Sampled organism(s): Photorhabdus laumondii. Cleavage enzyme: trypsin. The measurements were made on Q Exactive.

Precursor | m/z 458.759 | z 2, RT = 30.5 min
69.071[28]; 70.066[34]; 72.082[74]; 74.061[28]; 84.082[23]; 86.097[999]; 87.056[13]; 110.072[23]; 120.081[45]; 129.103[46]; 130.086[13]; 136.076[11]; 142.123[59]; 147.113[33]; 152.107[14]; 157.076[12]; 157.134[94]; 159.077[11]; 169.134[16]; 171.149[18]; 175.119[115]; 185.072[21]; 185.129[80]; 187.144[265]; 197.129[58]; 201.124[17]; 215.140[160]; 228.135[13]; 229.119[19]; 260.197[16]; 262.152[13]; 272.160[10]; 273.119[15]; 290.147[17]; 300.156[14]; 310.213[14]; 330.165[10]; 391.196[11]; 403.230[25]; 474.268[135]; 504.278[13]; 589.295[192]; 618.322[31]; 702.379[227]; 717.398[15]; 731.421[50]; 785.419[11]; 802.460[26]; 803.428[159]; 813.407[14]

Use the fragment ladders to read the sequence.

Given a precursor m/z of 458.759 and a charge of 2+, the neutral mass equals 915.503 Da.

y ladder (C-terminus first), start = water + proton (19.018):
y1 175.119: +156.101 = R
y2 290.147: +115.028 = D
y3 403.230: +113.083 = L/I
y4 474.268: +71.038 = A
y5 589.295: +115.027 = D
y6 702.379: +113.084 = L/I
y7 803.428: +101.049 = T
From the end of the y ladder to the whole peptide (MH+): 113.08 = L/I

ITIDAIDR matches; calculated mass 915.503 Da. Telling L from I takes more than these masses.

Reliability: 99%
Interpreted peaks: imm(L/I) (86.10), a(2) (187.14), y(6) (702.38), y(5) (589.30), b(2) (215.14), y(7) (803.43), y(4) (474.27), y(1) (175.12), int. AI-28 (157.13), int. AI (185.13), b(2)-18 (197.13), imm(T) (74.06), y(3) (403.23), int. ID (229.12), int. ID-28 (201.12), y(2) (290.15), y(2)-17 (273.12), int. IDA (300.16), b(3)-18 (310.21), y(7)-18 (785.42), int. TID (330.17)